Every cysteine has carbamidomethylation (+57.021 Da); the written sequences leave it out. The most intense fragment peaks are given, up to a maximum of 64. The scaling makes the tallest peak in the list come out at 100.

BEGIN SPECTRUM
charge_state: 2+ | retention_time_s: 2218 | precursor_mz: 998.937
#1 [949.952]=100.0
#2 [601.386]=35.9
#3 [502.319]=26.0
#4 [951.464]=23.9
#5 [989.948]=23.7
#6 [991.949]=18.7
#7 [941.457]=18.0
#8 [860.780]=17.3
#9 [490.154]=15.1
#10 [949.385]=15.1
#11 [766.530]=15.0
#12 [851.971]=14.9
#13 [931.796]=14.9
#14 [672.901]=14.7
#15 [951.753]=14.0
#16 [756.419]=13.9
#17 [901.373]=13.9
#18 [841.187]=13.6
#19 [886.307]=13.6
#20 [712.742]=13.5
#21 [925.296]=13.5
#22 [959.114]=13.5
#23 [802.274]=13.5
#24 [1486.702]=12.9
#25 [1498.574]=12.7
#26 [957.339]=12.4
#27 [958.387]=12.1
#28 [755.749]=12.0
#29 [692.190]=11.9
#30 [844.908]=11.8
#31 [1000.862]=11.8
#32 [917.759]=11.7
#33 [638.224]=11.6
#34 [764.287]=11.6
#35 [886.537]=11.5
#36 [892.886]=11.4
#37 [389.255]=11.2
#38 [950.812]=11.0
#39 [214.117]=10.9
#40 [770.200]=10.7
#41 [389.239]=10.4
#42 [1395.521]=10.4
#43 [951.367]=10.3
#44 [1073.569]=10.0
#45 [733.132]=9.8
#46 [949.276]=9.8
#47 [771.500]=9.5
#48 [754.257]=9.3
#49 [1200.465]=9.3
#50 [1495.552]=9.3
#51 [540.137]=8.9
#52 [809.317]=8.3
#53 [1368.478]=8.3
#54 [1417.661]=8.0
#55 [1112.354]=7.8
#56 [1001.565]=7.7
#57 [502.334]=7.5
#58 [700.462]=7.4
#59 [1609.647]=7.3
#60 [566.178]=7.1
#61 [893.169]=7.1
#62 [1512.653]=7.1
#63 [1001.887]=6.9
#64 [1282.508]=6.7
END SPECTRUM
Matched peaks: b2 = 214.12, y3 = 389.24, y4 = 502.32, y5 = 601.39, b6 = 638.22, y6 = 700.46, y7 = 771.50, y8 = 886.54, b9 = 925.30, parent-H3PO4^2 = 949.95, parent-H2O^2 = 989.95, b15 = 1495.55
Sequences that fit:
1. VNEAS(ph)GDGDGEDAVVILEK	0.99
Modified residues: phosphorylation on S5 | Molecular formula: C79H130N21O37P | Explained intensity: 31% | Backbone bonds with an ion: 9 of 18 | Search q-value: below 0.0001 | Organism: Homo sapiens | Observed mass: 1995.859 Da

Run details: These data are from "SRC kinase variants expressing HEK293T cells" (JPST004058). The sample comes from Homo sapiens. Sample details: strain: HEK293T; material: cell lysate; extract: TiO2 phosphopeptide enrichment. Cleavage enzyme: trypsin.